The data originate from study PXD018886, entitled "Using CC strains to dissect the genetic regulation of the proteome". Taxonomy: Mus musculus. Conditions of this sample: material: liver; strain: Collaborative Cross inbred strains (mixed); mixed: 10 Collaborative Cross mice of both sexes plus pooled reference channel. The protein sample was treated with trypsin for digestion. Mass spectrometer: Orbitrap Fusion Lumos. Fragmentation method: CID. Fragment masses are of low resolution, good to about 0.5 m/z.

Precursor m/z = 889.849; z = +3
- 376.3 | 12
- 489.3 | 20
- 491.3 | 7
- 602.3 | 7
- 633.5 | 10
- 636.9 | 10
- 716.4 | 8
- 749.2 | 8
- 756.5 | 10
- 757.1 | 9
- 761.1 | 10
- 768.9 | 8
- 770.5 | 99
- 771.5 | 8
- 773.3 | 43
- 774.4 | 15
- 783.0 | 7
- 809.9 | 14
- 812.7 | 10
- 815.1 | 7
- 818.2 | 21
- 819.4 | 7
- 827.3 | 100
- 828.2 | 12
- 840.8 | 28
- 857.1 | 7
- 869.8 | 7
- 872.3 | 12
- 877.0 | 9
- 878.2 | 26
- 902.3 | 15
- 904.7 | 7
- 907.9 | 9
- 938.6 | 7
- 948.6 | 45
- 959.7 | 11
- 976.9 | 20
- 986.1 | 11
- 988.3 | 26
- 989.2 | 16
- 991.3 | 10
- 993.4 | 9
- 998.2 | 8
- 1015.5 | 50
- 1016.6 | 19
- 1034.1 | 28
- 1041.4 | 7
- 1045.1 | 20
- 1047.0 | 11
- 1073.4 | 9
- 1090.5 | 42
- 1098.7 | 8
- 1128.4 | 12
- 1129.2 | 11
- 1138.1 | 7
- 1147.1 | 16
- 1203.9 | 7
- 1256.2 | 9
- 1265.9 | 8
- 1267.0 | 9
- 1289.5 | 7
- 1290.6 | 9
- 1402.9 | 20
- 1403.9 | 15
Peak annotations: y1 +K[+229.1629] 376.3, y2 +L 489.3, y3 +L 602.3, y4 +N 716.4, y5 +G 773.3, y6 +E 902.3, y7 +L 1015.5, y8 +I 1128.4, y9(2+) +H 633.5, y13(2+) 840.8, y16(2+) +MAV 991.3, b5 818.2, b7 +AV 988.3, b10 +GPF 1289.5, b13(2+) +LHI 827.3, b16(2+) +LEG 976.9, b18(2+) +NL 1090.5, b6-NH3 872.3, b12(2+) or y19(3+) 770.5, y5 isotope 774.4, b5 isotope 819.4, b7 isotope 989.2, y7 isotope 1016.6, y8 isotope 1129.2
Hits:
#1 [+229.1629]-ESIQMAVGPFLHILEGNLLK[+229.1629] (very high, 99%)
PTMs: a TMT 6/10/11-plex tag on the N-terminus and a TMT 6/10/11-plex tag on K20
Molecular formula: C117[13C]8H205N27[15N]2O32S
Monoisotopic mass: 2666.5235 Da
Intensity explained: 57%
Cleavages seen: 13 of 19
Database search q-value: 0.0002
Protein match: Lysophosphatidic acid phosphatase type 6 (Acp6, Q8BP40)
Location: 287-306
Species: Mus musculus
Neutral mass: 2666.525 Da
Residues whose order the peaks leave open: E1-Q4, A6-V7, G8-F10